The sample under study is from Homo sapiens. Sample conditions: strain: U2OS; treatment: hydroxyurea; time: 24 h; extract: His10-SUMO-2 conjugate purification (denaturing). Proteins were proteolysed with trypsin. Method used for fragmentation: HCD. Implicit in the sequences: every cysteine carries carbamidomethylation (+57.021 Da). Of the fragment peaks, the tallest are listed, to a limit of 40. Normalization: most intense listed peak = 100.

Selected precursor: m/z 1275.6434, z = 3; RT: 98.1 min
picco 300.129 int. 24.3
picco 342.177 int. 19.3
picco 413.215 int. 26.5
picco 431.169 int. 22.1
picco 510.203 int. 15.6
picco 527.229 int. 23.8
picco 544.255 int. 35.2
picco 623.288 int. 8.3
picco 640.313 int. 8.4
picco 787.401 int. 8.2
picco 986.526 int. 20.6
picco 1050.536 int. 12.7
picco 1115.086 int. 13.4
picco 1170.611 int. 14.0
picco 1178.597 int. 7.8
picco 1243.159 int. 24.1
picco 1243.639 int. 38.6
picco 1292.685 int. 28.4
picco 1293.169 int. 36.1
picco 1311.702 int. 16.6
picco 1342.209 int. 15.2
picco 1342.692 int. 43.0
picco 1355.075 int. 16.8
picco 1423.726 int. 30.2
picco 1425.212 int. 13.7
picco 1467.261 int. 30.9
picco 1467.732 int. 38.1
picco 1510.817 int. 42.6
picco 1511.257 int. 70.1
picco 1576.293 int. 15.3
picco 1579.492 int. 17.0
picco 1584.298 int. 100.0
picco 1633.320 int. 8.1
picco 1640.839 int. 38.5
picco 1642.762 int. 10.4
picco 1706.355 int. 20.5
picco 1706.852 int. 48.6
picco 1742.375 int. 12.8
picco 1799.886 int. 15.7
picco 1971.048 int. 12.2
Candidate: INNAMIFSSYVVEQQEGLNTESQTLREILNSAPK with an M+1 precursor
Confidence: speculative
Alternative assignments: INNAMIFSSYVVEQQ[+0.9840]EGLNTESQTLREILNSAPK (speculative); INNAMIFSSYVVEQQEGLN[+0.9840]TESQTLREILNSAPK (speculative); INNAMIFSSYVVEQQEGLNTESQTLREILN[+0.9840]SAPK (speculative)
Precursor neutral mass: 3823.908 Da (M+1 peak)
Interpreted peaks (best match): 300.129: internal-NNA; 342.177: b3; 413.215: b4; 431.169: internal-NNAM; 527.229: b5-NH3; 544.255: b5; 640.313: b6-NH3; 1050.536: y19++; 1178.597: y21++; 1342.209: y24++; 1423.726: y25++; 1467.261: y26++; 1584.298: y28++; 1640.839: y29++; 1706.355: y30++; 1706.852: y30++ isotope; 1971.048: y18